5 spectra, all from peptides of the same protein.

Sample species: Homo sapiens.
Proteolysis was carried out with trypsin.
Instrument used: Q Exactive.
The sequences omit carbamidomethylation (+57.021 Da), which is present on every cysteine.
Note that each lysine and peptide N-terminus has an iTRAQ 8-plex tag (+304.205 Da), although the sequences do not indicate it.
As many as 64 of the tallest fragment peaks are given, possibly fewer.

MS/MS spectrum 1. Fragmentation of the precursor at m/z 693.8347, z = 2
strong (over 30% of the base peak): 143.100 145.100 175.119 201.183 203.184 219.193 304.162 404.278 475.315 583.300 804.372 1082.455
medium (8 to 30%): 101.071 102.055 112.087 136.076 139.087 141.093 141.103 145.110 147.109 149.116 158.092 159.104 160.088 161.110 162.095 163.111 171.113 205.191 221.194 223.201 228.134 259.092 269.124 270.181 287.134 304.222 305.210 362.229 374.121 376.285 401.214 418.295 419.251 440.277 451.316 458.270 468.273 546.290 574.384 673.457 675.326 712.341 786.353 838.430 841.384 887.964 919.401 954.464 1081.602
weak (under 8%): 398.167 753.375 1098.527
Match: YDEELEER
Posterior probability: 99%
Alternatives: none found
Identified fragments: imm(E) (102.055); imm(R-NH3) (112.087); imm(Y) (136.076); y1-NH3+ (158.092); y1+ (175.119); y2-NH3+ (287.134); y2+ (304.162); cleaved tag (305.210); internal-DEE (374.121); a1+ (440.277); b1+ (468.273); y4+ (546.290); b2+ (583.300); y5+ (675.326); b3+ (712.341); y6-H2O+ (786.353); y6+ (804.372); b4+ (841.384); y7+ (919.401); b5+ (954.464)

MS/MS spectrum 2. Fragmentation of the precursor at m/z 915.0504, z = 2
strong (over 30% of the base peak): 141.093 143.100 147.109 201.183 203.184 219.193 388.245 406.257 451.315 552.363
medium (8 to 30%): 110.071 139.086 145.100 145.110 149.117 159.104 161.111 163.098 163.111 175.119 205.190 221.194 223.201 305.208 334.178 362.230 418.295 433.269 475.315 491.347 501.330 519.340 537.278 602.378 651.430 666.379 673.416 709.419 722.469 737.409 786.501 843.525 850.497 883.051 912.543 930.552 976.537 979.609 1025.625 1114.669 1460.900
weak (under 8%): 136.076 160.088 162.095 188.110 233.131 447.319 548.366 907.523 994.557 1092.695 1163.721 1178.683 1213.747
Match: TLM[Oxidation]ALGSLAVTK
Posterior probability: 99%
Alternatives: none found
Identified fragments: b1+ (406.257); y1+ (451.315); a2+ (491.347); b2-H2O+ (501.330); b2+ (519.340); y2+ (552.363); b3-CH4SO+ (602.378); y3+ (651.430); b3+ (666.379); b4-CH4SO+ (673.416); a4+ (709.419); y4+ (722.469); b4+ (737.409); b5-CH4SO+ (786.501); b6-CH4SO+ (843.525); b5+ (850.497); p-CH4SO++ (883.051); b6+ (907.523); b7-CH4SO+ (930.552); b7-H2O+ (976.537); y7+ (979.609); b7+ (994.557); y8+ (1092.695); b9-CH4SO+ (1114.669); y9+ (1163.721); b9+ (1178.683); b10-CH4SO+ (1213.747)

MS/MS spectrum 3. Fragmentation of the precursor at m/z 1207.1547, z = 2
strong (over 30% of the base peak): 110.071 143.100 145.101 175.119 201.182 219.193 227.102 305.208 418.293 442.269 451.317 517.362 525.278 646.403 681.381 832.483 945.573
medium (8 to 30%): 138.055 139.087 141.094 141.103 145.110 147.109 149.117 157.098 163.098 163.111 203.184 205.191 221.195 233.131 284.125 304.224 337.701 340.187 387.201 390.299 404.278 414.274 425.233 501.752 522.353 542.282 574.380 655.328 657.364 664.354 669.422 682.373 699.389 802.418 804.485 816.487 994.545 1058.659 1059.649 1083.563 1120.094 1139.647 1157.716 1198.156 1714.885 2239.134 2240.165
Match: LVEWIIVQCGPDVGRPDR
Posterior probability: 99%
Alternatives: none found
Identified fragments: y1+ (175.119); y3+ (387.201); a1+ (390.299); b1+ (418.293); b2+ (517.362); internal-PDVGR (525.278); b3+ (646.403); y6-H2O+ (681.381); y6-NH3+ (682.373); y6+ (699.389); a4+ (804.485); b4+ (832.483); b5+ (945.573); b6+ (1058.659); b17++ (1120.094); b7+ (1157.716); p-H2O++ (1198.156); b12+ (1714.885)

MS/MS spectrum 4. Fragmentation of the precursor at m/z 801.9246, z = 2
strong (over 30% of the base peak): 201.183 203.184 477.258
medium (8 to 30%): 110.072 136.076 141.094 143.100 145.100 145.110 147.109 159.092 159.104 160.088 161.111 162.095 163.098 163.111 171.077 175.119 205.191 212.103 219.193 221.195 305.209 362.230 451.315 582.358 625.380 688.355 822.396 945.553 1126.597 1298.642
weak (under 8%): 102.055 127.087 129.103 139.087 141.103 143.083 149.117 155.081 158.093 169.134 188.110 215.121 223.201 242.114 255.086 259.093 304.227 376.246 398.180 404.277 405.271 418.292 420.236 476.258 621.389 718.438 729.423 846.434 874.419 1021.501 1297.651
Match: GDPNWFMK
Posterior probability: 99%
Alternatives: none found
Identified fragments: imm(W) (159.092); cleaved tag (305.209); b1+ (362.230); internal-PNW (398.180); y1+ (451.315); b2+ (477.258); y2+ (582.358); b4+ (688.355); y3+ (729.423); a5+ (846.434); b5+ (874.419); b6+ (1021.501); y6+ (1126.597)

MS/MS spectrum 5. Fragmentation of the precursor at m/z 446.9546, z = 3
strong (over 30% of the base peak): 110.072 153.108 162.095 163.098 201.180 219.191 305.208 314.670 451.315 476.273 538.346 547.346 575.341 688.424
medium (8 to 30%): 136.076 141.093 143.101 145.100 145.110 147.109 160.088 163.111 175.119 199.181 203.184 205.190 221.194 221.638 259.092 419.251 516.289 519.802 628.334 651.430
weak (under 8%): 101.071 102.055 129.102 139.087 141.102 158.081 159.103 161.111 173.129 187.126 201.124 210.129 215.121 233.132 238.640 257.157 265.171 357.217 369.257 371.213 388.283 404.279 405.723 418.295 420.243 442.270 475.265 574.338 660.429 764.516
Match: NGVILSK
Posterior probability: 99%
Alternatives: none found
Identified fragments: cleaved tag (305.208); b1+ (419.251); y1+ (451.315); b2+ (476.273); y2+ (538.346); a3+ (547.346); b3+ (575.341); y3+ (651.430); a4+ (660.429); b4+ (688.424); y4+ (764.516)

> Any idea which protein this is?
Transgelin (TAGLN, Q01995).

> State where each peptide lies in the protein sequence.
YDEELEER (22-29), LVEWIIVQCGPDVGRPDR (30-47), NGVILSK (58-64), TLMALGSLAVTK (129-140), GDPNWFMK (147-154).

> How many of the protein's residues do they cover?
Coverage 26% (53/201 residues).